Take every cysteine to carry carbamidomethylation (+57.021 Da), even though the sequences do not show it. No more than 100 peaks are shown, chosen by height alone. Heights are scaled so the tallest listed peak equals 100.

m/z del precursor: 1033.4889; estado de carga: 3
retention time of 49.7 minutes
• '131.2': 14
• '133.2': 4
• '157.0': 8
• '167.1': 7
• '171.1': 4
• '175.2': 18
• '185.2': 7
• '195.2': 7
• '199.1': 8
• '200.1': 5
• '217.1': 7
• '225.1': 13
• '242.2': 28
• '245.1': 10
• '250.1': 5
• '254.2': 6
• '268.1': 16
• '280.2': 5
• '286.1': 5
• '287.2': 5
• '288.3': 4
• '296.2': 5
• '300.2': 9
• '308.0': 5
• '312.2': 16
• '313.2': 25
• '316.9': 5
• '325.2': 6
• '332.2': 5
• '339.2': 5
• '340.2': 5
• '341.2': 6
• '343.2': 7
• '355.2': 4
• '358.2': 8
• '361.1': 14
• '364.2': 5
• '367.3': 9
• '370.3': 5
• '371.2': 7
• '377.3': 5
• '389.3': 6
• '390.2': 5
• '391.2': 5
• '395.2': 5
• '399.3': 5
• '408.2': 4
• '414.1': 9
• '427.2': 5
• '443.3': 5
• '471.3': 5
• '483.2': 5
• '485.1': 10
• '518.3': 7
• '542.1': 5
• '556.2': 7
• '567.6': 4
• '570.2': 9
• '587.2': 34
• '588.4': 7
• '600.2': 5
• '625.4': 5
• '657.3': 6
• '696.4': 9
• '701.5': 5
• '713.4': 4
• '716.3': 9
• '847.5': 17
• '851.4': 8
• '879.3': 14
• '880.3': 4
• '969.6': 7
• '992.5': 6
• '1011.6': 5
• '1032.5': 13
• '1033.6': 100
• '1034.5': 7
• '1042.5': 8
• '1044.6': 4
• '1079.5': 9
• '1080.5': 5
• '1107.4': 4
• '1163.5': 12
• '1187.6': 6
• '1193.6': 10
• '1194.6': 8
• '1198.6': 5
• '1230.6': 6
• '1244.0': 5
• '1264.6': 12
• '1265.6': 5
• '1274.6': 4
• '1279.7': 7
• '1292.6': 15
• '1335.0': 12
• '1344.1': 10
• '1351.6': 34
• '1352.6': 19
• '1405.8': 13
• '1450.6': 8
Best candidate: LQAVEALCSSQHTHMIESNDISEETIR
Assignment confidence: secure
Chemical formula: C127H208N38O48S2
Calculated monoisotopic mass: 3097.4445 Da
Share of listed intensity explained: 22%
Bonds covered: 13 of 26
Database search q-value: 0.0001
Source protein: CAP-Gly domain-containing linker protein 2 (CLIP2, Q9UDT6)
Protein's organism: Homo sapiens
Order not fixed by the main ion series: L1-Q2, L7-C8, S9-T13, H14-M15, S18-E23, T25-I26
What each peak is: 175.2 y(1) | 389.3 y(3) | 195.2 y(3)^2+ | 518.3 y(4) | 1163.5 y(10) | 1292.6 y(11) | 1405.8 y(12) | 1107.4 y(19)^2+ | 1244.0 y(21)^2+ | 1279.7 y(22)^2+ | 1344.1 y(23)^2+ | 242.2 b(2) | 313.2 b(3) | 713.4 b(13)^2+ | 371.2 y(3)-18 | 1274.6 y(11)-18 | 225.1 b(2)-17 | 296.2 b(3)-17 | 847.5 y(7) or b(15)^2+

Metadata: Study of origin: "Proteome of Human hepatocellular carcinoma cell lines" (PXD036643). organism=Homo sapiens. Digested with trypsin. The measurements used Q Exactive HF as the mass spectrometer and HCD for fragmentation. Fragment masses are of low resolution, good to about 0.5 m/z.